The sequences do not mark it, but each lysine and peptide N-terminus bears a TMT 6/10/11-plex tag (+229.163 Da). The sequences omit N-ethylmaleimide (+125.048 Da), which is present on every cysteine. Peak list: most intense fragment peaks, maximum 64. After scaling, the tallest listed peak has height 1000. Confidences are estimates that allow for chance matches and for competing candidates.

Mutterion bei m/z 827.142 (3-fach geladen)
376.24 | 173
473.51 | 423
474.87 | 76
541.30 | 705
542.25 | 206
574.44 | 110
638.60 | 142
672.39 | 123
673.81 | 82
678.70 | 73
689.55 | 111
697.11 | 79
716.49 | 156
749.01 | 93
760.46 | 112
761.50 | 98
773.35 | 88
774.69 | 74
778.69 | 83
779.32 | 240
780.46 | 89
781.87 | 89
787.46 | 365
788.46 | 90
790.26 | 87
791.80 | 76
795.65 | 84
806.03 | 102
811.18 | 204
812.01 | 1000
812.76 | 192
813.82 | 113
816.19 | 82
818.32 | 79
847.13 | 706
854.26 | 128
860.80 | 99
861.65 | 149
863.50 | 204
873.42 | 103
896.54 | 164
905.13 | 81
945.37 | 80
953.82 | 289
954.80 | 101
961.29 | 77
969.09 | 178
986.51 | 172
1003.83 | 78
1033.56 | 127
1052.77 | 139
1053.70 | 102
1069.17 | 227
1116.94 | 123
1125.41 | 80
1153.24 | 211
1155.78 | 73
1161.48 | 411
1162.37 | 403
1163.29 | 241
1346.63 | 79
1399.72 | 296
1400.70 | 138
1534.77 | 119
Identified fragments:
847.13	y13++
473.51	y4++
1161.48	y6
787.46	b5
1069.17	y17++
969.09	y15++
376.24	y1
986.51	b8
716.49	y2-NH3
638.60	y8++
1052.77	b17++
1033.56	y16++
672.39	b4
1534.77	b14
689.55	y16+++
788.46	b5 13C
673.81	y9++
818.32	y12++
1346.63	y9
Likeliest peptide: IAEEN[+0.9840]GAAFAGGTDLVKK
Est. probability: 99%
Calculated monoisotopic mass: 2478.3938 Da
Backbone bonds with an ion: 12 of 17
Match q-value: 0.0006
Protein: Large ribosomal subunit protein uL1m (Mrpl1, Q99N96)
Observed mass: 2478.404 Da
Order not shown by the fragments: T13-D14, L15-K17

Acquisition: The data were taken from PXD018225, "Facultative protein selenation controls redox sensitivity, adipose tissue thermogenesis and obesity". Sample organism: Mus musculus. Cleaved with trypsin. How were the spectra acquired? On LTQ Orbitrap Velos, using CID. Fragment m/z values are accurate only to about 0.5.